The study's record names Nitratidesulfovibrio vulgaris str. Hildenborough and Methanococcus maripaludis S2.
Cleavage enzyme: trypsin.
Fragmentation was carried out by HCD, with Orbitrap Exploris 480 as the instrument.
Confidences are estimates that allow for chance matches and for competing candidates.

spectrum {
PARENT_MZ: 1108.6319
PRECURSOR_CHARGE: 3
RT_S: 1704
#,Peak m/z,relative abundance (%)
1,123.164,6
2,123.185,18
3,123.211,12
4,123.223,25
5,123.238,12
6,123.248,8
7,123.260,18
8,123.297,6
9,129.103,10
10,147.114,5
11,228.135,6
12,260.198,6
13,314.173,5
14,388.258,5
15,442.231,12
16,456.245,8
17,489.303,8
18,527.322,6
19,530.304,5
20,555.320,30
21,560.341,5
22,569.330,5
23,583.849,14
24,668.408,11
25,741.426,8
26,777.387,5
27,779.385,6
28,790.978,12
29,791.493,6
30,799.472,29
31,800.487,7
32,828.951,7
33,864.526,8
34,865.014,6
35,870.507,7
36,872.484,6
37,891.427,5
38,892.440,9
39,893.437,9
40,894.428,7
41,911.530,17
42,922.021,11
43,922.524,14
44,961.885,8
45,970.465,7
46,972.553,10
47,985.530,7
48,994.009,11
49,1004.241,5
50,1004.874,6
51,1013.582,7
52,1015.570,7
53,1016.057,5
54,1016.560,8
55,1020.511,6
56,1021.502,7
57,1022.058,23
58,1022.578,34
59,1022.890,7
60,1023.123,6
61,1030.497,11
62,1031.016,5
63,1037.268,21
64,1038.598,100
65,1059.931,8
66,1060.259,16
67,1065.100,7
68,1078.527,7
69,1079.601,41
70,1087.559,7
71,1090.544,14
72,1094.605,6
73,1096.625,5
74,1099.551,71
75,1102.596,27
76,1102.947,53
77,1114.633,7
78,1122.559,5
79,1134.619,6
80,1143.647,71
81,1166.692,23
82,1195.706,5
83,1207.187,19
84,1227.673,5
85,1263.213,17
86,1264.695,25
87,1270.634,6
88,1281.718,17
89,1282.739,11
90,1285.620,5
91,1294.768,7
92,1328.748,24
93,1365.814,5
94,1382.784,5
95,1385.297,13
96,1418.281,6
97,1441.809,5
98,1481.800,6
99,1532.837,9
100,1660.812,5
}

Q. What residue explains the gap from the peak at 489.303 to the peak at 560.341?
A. The difference is 71.038, which corresponds to alanine (A), residue mass 71.037.

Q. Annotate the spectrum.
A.
| m/z | ion |
|---|---|
| 147.114 | y1 |
| 260.198 | y2 |
| 388.258 | y3 |
| 489.303 | y4 |
| 560.341 | y5 |
| 799.472 | y8 |
| 870.507 | y9 |
| 1038.598 | y11 |
| 1166.692 | y12 |
| 583.849 | y12(2+) |
| 1281.718 | y13 |
| 741.426 | y15(2+) |
| 872.484 | y17(2+) |
| 1015.570 | y20(2+) |
| 1065.100 | y21(2+) |
| 1114.633 | y22(2+) |
| 1207.187 | y24(2+) |
| 1264.695 | y25(2+) |
| 1328.748 | y26(2+) |
| 1385.297 | y27(2+) |
| 1441.809 | y28(2+) |
| 1004.241 | y29(3+) |
| 1037.268 | y30(3+) |
| 314.173 | b3 |
| 442.231 | b4 |
| 555.320 | b5 |
| 668.408 | b6 |
| 911.530 | b8 |
| 1096.625 | b10 |
| 1195.706 | b11 |
| 1294.768 | b12 |
| 1365.814 | b13 |
| 790.978 | b15(2+) |
| 864.526 | b16(2+) |
| 922.021 | b17(2+) |
| 972.553 | b18(2+) |
| 1022.058 | b19(2+) |
| 1079.601 | b20(2+) |
| 1143.647 | b21(2+) |
| 1227.673 | b23(2+) |
| 1263.213 | b24(2+) |
| 1382.784 | b27(2+) |
| 1418.281 | b28(2+) |
| 1532.837 | b30(2+) |
| 129.103 | y1-18 |
| 1013.582 | b19-17(2+) |
| 1134.619 | b21-18(2+) |
| 527.322 | a5 |
| 1102.947 | precursor-17(3+) |
| 228.135 | internal VQ |
| 456.245 | internal DVQL |
| 922.524 | b17(2+) M+1 |

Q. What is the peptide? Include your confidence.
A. VDVQLLKDGKVVASKFDTVDKPAAPAAATQLK
Est. probability: 0.99